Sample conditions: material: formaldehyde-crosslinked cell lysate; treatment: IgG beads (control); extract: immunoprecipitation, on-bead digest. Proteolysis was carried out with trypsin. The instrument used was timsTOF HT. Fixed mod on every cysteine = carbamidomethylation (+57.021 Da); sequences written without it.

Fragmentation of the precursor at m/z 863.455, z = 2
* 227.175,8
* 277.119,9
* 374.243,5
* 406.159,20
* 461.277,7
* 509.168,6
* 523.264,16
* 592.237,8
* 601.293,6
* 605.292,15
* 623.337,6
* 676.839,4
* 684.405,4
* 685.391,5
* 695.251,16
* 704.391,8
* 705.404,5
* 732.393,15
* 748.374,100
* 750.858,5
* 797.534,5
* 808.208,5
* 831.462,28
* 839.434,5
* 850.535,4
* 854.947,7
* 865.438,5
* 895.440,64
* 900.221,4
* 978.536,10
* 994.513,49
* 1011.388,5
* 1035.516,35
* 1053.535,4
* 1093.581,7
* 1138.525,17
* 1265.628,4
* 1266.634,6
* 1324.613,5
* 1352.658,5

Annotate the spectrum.
m/z 523.264: y5
m/z 748.374: y7 +PQ
m/z 895.440: y8 +F
m/z 994.513: y9 +V
m/z 1093.581: y10 +V
m/z 1265.628: y12 +GD
m/z 1352.658: y13 +S
m/z 676.839: y13²⁺
m/z 227.175: b2 +LL
m/z 374.243: b3 +F
m/z 461.277: b4 +S
m/z 732.393: b7 +GDV
m/z 831.462: b8 +V
m/z 978.536: b9 +F
m/z 854.947: prec-NH3²⁺
m/z 1266.634: y12 isotope

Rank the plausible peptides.
LLFSGDVVFPQGSFGR
Chance of being right: 99%